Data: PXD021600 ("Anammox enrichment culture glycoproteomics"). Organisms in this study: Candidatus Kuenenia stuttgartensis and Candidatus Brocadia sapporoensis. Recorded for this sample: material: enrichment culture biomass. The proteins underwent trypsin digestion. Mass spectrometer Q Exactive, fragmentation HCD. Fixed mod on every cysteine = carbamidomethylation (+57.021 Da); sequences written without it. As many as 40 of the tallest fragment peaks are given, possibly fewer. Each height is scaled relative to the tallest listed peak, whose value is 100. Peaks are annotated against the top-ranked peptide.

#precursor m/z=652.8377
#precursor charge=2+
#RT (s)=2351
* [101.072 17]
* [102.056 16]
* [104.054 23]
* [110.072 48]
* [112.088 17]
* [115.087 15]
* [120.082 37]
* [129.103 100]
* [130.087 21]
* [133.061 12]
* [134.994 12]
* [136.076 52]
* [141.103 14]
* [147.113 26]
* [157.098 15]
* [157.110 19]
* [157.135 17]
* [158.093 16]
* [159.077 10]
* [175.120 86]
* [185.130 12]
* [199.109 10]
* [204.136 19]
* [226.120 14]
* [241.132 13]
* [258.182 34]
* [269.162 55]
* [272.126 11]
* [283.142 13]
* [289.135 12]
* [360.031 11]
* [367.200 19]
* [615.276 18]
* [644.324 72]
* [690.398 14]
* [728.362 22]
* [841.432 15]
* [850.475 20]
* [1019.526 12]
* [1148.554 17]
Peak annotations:
  102.056 imm. E
  104.054 imm. M
  112.088 imm. R-17
  157.110 y1-18
  158.093 y1-17
  175.120 y1
  289.135 y2-17
  615.276 b5
  644.324 prec-17(2+)
  690.398 y6
  728.362 b6
  841.432 b7
  1019.526 y9
  1148.554 y10
Match: REEAEILGTMR
Confidence in the match: high
Modifications: none
Formula: C53H93N17O19S
Theoretical neutral mass: 1303.6554 Da
Share of listed intensity explained: 36%
Neutral mass: 1303.661 Da
Order taken from the database: E3-E5, G8-M10